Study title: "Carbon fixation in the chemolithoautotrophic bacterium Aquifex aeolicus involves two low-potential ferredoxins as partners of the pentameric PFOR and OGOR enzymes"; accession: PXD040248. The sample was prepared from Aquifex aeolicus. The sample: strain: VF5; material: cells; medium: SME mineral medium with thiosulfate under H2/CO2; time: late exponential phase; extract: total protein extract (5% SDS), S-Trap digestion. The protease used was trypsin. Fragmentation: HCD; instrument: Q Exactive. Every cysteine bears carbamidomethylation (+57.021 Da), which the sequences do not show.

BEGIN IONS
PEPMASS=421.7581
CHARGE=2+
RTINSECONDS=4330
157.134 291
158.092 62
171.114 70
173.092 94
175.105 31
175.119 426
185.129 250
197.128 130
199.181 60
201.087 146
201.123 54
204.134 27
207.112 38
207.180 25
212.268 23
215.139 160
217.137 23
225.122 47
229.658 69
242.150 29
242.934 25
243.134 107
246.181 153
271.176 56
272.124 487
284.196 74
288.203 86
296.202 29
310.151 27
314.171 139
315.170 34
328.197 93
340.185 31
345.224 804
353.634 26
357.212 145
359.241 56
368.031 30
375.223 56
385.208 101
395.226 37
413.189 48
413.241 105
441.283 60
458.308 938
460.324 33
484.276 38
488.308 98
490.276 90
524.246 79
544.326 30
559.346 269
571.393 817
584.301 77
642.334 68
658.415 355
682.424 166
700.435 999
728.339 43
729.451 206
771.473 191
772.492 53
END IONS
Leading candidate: AAELLGIR
Probability: 99%
Modifications: none; Calculated mass: 841.5022 Da; Intensity explained: 68%; Backbone bonds with an ion: 7 of 7; Source protein: sulfiredoxin (aq_324, O66661); Protein positions: 74-81; Residues whose order the peaks leave open: none
Peak labels:
ion	m/z
y1-NH3	158.092
LG internal	171.114
AE-CO internal	173.092
y1	175.119
AE internal	201.087
EL-CO internal	215.139
EL-H2O internal	225.122
y4++	229.658
EL internal	243.134
y2-NH3	271.176
b3	272.124
LLG internal	284.196
y2	288.203
AEL internal	314.171
y3-NH3	328.197
y3	345.224
a4	357.212
b4	385.208
parent-NH3++	413.241
y4-NH3	441.283
y4	458.308
y5	571.393
y6-H2O	682.424
y6	700.435
y7	771.473